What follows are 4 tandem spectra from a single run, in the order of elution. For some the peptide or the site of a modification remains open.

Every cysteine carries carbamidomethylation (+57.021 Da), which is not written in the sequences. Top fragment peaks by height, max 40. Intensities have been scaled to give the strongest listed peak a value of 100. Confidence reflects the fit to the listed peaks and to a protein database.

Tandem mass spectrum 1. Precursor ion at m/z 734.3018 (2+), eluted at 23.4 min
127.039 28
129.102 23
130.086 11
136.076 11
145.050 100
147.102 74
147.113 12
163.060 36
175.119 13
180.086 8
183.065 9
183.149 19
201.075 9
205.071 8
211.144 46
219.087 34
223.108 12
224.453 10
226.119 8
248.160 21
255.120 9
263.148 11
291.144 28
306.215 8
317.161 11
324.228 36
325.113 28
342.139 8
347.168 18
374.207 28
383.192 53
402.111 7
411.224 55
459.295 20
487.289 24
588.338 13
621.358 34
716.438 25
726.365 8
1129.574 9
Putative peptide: no confident match
Precursor neutral mass: 1466.589 Da

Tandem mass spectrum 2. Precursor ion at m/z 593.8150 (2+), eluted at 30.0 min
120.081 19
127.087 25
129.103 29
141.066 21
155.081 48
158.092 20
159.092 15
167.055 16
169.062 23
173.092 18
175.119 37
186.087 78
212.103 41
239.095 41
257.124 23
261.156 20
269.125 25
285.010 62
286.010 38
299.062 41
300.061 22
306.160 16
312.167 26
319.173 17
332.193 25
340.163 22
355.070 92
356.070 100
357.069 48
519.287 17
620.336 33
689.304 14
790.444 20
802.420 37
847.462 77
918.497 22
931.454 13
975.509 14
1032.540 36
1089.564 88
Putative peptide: not identified
Precursor neutral mass: 1185.615 Da

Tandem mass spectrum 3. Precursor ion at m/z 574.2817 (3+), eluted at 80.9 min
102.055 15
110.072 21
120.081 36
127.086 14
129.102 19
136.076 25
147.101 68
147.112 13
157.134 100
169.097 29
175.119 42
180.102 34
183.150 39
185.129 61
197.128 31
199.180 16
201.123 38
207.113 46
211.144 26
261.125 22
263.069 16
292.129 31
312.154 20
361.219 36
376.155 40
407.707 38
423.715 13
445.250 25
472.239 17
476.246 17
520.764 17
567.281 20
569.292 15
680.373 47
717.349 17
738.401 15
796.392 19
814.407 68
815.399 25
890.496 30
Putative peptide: unassigned
Precursor neutral mass: 1719.823 Da

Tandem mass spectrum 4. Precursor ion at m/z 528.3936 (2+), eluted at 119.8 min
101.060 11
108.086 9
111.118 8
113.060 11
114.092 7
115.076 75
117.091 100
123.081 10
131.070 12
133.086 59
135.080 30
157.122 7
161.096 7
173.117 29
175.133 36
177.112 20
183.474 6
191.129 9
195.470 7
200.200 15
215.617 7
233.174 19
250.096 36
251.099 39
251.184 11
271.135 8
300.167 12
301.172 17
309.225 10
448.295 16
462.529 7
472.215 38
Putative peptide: unassigned
Precursor neutral mass: 1054.773 Da

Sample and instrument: Sample origin: Chlamydomonas reinhardtii. Experimental condition: strain: 21gr (CC-1690, mt+); genotype: wild type; material: cilia. Digestion enzyme: trypsin. Peptides were fragmented with HCD and the spectra were recorded on Q Exactive HF.